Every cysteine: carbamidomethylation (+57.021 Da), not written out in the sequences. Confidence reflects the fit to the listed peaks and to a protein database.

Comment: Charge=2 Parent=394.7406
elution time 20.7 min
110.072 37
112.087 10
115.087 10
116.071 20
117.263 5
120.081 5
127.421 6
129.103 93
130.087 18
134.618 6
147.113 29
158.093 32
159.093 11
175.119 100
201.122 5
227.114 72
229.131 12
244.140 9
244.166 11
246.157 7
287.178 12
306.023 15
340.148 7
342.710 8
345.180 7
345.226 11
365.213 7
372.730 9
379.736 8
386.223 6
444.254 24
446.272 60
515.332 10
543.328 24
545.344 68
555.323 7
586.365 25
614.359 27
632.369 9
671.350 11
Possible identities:
* SRVTVAR (secure)
Calculated mass: 787.4664 Da; Share of listed intensity explained: 60%; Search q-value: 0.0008; Protein: Rhotekin (RTKN, Q9BST9); Location: 8-14; Precursor neutral mass: 787.467 Da; Order not shown by the fragments: S1-R2
Assignments: 175.119 [y1 +R], 246.157 [y2 +A], 345.226 [y3 +V], 446.272 [y4 +T], 545.344 [y5 +V], 244.140 [b2 +SR], 444.254 [b4 +VT], 543.328 [b5 +V], 614.359 [b6 +A], 158.093 [y1-NH3], 229.131 [y2-NH3], 342.710 [y6-NH3(2+)], 227.114 [b2-NH3], 515.332 [a5], 586.365 [a6], 386.223 [precursor-NH3(2+)], 201.122 [VT internal], 112.087 [immonium R-NH3]

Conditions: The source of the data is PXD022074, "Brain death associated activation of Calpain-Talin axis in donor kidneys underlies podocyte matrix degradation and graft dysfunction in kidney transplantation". Sampled organism(s): Homo sapiens. The digestion used trypsin. Spectra were acquired on Q Exactive HF.